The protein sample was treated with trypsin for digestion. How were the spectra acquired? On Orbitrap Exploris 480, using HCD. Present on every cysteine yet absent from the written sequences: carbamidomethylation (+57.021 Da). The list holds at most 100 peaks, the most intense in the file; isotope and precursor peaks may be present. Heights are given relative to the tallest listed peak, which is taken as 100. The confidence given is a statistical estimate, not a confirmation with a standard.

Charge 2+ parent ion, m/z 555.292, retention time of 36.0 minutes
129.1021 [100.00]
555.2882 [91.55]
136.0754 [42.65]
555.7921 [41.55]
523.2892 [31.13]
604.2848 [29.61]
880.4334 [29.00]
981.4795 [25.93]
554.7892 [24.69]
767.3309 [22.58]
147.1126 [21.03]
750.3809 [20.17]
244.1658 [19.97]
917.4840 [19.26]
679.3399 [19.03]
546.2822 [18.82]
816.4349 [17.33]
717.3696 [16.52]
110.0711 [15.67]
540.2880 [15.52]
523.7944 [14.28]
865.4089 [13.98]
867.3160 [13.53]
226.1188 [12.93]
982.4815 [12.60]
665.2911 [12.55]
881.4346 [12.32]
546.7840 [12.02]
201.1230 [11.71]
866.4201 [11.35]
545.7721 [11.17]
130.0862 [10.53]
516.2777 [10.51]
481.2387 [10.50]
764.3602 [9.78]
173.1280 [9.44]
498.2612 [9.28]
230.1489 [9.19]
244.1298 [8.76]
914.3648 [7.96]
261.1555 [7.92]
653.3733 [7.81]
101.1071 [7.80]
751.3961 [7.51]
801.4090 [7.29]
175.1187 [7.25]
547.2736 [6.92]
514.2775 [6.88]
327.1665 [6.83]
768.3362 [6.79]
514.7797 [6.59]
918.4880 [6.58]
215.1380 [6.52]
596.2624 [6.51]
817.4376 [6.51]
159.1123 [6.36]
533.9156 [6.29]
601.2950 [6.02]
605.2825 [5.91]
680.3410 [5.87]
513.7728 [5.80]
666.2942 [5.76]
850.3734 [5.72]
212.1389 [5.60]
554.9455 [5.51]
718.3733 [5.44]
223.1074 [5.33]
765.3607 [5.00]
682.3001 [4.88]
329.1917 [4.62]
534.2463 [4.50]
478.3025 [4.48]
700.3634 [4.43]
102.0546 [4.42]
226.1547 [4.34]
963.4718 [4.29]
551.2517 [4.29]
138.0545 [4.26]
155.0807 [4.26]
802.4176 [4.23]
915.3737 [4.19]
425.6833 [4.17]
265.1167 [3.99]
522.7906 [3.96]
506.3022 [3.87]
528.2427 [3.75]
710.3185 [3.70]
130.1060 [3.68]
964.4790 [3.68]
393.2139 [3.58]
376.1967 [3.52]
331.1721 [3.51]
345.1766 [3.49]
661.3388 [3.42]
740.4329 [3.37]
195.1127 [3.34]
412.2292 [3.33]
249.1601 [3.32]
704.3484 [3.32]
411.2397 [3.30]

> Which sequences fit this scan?
1. KTYIGAM(ox)PGR	confident

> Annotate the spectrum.
y(1) at 175.1187, y(3) at 329.1917, y(6) at 604.2848, y(7) at 717.3696, y(8) at 880.4334, y(9) at 981.4795, b(2) at 230.1489, b(3) at 393.2139, b(4) at 506.3022, y(4)-CH4SO at 412.2292, y(6)-CH4SO at 540.2880, y(7)-CH4SO at 653.3733, y(8)-CH4SO at 816.4349, y(9)-CH4SO at 917.4840, y(9)-H2O at 963.4718, b(2)-H2O at 212.1389, b(7)-NH3 at 764.3602, a(1) at 101.1071, a(4) at 478.3025, precursor-CH4SO++ at 523.2892, precursor-H2O++ at 546.2822, precursor++ at 555.2882, imm Y at 136.0754, precursor-CH4SO++ M+1 at 523.7944, precursor-H2O++ M+1 at 546.7840, precursor++ M+1 at 555.7921, y(6) M+1 at 605.2825, y(7) M+1 at 718.3733, b(7)-NH3 M+1 at 765.3607, y(8)-CH4SO M+1 at 817.4376, y(8) M+1 at 881.4346, y(9)-CH4SO M+1 at 918.4880, y(9)-H2O M+1 at 964.4790, y(9) M+1 at 982.4815
Probable second peptide in the scan: KGGSVSYAM(ox)GNDGYNK (3+), giving y(1) at 147.1126, y(2) at 261.1555, y(4) at 481.2387, b(6) at 516.2777, y(5) at 596.2624, b(7) at 679.3399, b(8) at 750.3809, y(7) at 767.3309, y(8) at 914.3648